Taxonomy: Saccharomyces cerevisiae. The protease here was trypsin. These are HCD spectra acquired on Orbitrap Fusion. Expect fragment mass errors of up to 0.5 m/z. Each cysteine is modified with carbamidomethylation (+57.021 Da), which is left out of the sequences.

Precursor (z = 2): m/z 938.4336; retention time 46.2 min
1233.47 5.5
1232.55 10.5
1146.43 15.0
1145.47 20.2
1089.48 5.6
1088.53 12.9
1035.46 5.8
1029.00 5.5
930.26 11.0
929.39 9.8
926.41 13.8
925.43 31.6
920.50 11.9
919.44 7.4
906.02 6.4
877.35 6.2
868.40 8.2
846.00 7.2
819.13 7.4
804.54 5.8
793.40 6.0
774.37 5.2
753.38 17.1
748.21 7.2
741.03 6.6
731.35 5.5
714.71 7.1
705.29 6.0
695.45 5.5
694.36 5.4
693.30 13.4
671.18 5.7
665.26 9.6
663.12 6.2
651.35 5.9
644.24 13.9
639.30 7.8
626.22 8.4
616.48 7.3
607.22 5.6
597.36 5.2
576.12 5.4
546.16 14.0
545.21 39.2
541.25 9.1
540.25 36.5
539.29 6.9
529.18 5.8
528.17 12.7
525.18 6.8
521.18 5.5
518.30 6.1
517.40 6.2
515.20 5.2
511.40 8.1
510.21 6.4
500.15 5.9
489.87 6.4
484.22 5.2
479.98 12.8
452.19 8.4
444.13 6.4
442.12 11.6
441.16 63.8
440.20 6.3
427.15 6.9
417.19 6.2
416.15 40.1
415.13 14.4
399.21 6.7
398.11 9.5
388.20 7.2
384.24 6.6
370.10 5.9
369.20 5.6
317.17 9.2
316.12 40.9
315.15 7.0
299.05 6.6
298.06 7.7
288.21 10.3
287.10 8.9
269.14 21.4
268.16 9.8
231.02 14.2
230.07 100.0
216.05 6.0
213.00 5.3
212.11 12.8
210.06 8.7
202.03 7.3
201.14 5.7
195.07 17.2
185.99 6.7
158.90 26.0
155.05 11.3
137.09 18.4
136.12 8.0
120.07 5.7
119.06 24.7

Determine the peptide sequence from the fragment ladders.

Precursor record: m/z 938.4336 | charge 2+ | neutral mass 1874.853 Da.

y fragments, read from the C-terminus, starting with one water and one proton (19.018):
y(n) 155.05: +136.03 = a gap that this step does not resolve
y(n) 269.14: +114.09 = N
y(n) 384.24: +115.10 = D
y(n) 441.16: +56.92 = G
y(n) 540.25: +99.09 = V
y(n) 639.30: +99.05 = V
y(n) 753.38: +114.08 = N
y(n) 868.40: +115.02 = D
y(n) 925.43: +57.03 = G
y(n) 1088.53: +163.10 = Y
y(n) 1145.47: +56.94 = G
y(n) 1232.55: +87.08 = S
What remains between the final y ion and the whole peptide (MH+)? 643.31 = a gap that this step does not resolve

b series from the N-terminal end, starting value H+ (1.007):
b2 230.07: +229.06 = a gap that may be D + N, or K/Q + T (this step gives no order)
b3 416.15: +186.08 = W
b4 545.21: +129.06 = E
b5 644.24: +99.03 = V
b6 731.35: +87.11 = S

Reading, N- to C-terminus: [gap 229.06]WEVSGYGDNVVGDN[gap 136.03] (unresolved stretches are given as masses).

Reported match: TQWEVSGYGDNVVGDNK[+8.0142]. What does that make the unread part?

Gap 229.06 -> TQ (229.106)
Gap 136.03 -> K[+8.0142] (136.109)
Calculated mass 1874.853 Da; observed 1874.853 Da.

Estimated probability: 99%
Annotation:
  136.12 immonium Y
  137.09 y1-H2O
  155.05 y1
  202.03 a2
  212.11 b2-H2O
  230.07 b2
  269.14 y2
  384.24 y3
  388.20 a3
  398.11 b3-H2O
  416.15 b3
  417.19 b3 13C
  441.16 y4
  442.12 y4 13C
  528.17 b4-NH3
  529.18 b4-NH3 13C
  540.25 y5
  541.25 y5 13C
  545.21 b4
  546.16 b4 13C
  626.22 b5-H2O
  639.30 y6
  644.24 b5
  731.35 b6
  753.38 y7
  868.40 y8
  925.43 y9
  926.41 y9 13C
  929.39 prec-H2O^2+
  1088.53 y10
  1089.48 y10 13C
  1145.47 y11
  1146.43 y11 13C
  1232.55 y12
  1233.47 y12 13C